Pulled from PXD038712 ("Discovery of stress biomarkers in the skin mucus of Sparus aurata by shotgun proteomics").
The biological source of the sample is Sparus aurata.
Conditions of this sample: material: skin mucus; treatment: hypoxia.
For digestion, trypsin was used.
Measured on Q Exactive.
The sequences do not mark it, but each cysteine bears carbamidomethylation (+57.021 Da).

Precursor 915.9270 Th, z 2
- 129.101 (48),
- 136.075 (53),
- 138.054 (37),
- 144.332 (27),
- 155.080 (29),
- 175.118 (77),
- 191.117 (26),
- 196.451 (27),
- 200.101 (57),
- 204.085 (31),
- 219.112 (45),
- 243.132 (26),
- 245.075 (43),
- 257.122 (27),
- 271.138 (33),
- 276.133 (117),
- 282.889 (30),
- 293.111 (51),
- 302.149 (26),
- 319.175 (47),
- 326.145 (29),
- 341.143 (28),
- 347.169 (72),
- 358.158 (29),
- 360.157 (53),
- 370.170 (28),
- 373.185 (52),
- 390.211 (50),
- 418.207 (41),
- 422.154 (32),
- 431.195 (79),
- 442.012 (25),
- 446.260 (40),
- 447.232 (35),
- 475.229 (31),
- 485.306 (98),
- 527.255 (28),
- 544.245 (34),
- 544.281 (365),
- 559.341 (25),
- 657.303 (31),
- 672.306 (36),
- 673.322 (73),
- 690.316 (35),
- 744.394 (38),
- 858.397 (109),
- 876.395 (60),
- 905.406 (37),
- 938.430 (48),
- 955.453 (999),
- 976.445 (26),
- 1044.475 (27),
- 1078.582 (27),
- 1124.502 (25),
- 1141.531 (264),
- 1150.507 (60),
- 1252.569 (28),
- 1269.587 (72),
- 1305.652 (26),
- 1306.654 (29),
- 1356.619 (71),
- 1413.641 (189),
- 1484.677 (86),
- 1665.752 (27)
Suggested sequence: FAGAAGSQWPGQEPGSQR (confidence 99%)
Mods: none; Calculated mass: 1829.8445 Da; Precursor error: -2.8 ppm; Share of listed intensity explained: 74%; Cleavages seen: 14 of 17; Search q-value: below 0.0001; Protein match: IK cytokine (ik, A0A671TTN1); Residues: 394-411; Species: Sparus aurata; Order taken from the database: F1-A2, G11-Q12, S16-Q17
Marked peaks: internal PG = 155.080 | y1 = 175.118 | a2 = 191.117 | internal AGA = 200.101 | b2 = 219.112 | internal GAAG = 257.122 | internal AGAA = 271.138 | b3 = 276.133 | a4 = 319.175 | b4 = 347.169 | internal PGSQ = 370.170 | y3-NH3 = 373.185 | y3 = 390.211 | b5 = 418.207 | y4 = 447.232 | b6 = 475.229 | y5-NH3 = 527.255 | b7-H2O = 544.245 | y5 = 544.281 | b8-H2O = 672.306 | y6 = 673.322 | b8 = 690.316 | y8 = 858.397 | b9 = 876.395 | y9-NH3 = 938.430 | y9 = 955.453 | y10-NH3 = 1124.502 | y10 = 1141.531 | y11-NH3 = 1252.569 | y11 = 1269.587 | y12 = 1356.619 | y13 = 1413.641 | y14 = 1484.677 | y17-H2O = 1665.752